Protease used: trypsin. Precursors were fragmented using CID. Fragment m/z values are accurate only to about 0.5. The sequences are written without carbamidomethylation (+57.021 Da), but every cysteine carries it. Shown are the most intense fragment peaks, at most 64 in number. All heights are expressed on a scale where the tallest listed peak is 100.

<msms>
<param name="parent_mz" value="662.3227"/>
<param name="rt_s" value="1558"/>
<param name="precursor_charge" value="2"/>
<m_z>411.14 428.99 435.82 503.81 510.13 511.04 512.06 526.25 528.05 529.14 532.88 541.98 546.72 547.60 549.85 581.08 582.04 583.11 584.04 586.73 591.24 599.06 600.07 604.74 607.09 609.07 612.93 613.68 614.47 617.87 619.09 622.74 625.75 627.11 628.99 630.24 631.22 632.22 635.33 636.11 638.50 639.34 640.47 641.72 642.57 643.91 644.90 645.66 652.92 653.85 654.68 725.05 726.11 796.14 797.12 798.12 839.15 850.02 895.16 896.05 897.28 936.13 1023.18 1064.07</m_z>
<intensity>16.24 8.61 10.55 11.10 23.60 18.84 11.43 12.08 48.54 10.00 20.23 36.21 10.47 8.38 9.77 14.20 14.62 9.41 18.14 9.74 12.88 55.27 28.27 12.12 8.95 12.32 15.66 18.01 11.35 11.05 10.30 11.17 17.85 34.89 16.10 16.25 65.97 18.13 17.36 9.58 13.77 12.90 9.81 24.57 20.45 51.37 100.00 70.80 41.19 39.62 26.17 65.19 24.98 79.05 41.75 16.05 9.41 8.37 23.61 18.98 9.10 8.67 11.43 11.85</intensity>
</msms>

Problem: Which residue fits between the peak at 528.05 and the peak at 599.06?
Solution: The match is alanine (A): gap 71.01, residue mass 71.04.

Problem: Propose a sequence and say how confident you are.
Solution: {"SAAAQVAPYCASK": "99%"}

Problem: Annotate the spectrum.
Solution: b5 (428.99), b6 (528.05), b6 isotope (529.14), b7-H2O (581.08), b7-NH3 (582.04), b7 (599.06), b7 isotope (600.07), precursor-H2O^2 (652.92), y6 (725.05), y6 isotope (726.11), y7 (796.14), y7 isotope (797.12), y8 (895.16), y9 (1023.18)

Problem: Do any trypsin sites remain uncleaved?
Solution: Missed cleavages: none.

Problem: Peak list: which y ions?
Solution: y6, y7, y8 and y9.